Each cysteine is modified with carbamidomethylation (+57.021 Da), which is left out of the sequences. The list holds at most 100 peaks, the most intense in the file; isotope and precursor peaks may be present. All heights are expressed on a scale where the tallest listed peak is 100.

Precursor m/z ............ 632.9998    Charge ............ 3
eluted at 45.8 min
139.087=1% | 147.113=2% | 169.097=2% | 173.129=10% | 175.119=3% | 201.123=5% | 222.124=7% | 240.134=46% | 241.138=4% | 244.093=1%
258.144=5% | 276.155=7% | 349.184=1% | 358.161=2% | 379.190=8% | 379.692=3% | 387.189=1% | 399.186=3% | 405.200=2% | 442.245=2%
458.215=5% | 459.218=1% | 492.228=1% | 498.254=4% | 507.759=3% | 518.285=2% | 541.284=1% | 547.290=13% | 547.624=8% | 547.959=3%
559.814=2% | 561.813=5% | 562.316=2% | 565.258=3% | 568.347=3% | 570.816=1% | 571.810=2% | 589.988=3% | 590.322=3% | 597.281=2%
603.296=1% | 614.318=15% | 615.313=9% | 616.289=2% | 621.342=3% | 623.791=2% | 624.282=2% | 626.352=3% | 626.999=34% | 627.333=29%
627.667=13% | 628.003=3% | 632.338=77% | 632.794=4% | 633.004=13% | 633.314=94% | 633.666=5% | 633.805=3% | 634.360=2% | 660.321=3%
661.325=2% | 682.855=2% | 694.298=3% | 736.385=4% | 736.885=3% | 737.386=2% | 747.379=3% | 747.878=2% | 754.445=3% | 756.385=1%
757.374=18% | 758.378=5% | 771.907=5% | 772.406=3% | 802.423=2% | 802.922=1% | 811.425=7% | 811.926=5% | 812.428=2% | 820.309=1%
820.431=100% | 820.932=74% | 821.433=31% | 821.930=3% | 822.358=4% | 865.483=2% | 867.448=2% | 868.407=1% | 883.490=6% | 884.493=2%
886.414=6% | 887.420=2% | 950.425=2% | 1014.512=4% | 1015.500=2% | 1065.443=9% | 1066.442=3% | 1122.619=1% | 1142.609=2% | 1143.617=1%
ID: EKPATEVKKEPPASEEK
Assignment confidence: 90%
Chemical formula: C82H137N21O30
Calculated monoisotopic mass: 1895.9840 Da
Precursor error: -3.4 ppm
Share of listed intensity explained: 64%
Bond coverage: 14 of 16
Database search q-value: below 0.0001
Order taken from the database: T5-E6, P12-A13
What each peak is: 147.11 y1 | 276.16 y2 | 405.20 y3 | 492.23 y4 | 660.32 y6 | 757.37 y7 | 379.19 y7++ | 886.41 y8 | 1014.51 y9 | 507.76 y9++ | 1142.61 y10 | 571.81 y10++ | 621.34 y11++ | 736.39 y13++ | 771.91 y14++ | 820.43 y15++ | 547.29 y15+++ | 589.99 y16+++ | 258.14 b2 | 883.49 b8 | 442.25 b8++ | 570.82 b10++ | 811.43 b15++ | 387.19 y3-H2O | 868.41 y8-H2O | 240.13 b2-H2O | 169.10 b3-H2O++ | 865.48 b8-H2O | 1122.62 b10-H2O | 561.81 b10-H2O++ | 802.42 b15-H2O++ | 627.00 parent-H2O+++ | 633.00 parent+++ | 399.19 internal PATE | 498.25 internal PATEV | 626.35 internal PATEVK | 241.14 b2-H2O isotope | 379.69 y7++ isotope | 547.62 y15+++ isotope | 547.96 y15+++ 2nd isotope | 562.32 b10-H2O++ isotope | 590.32 y16+++ isotope | 627.33 parent-H2O+++ isotope | 627.67 parent-H2O+++ 2nd isotope | 628.00 parent-H2O+++ 3rd isotope | 661.33 y6 isotope | 736.89 y13++ isotope | 737.39 y13++ 2nd isotope | 758.38 y7 isotope | 772.41 y14++ isotope | 802.92 b15-H2O++ isotope | 811.93 b15++ isotope | 812.43 b15++ 2nd isotope | 820.93 y15++ isotope | 821.43 y15++ 2nd isotope | 821.93 y15++ 3rd isotope | 884.49 b8 isotope | 887.42 y8 isotope | 1143.62 y10 isotope

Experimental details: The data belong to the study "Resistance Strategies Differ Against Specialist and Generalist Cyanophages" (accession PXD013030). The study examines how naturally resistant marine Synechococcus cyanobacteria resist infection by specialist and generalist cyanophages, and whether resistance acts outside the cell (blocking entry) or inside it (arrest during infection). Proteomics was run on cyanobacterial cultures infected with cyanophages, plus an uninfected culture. Digested with trypsin. Measured on Q Exactive (HCD).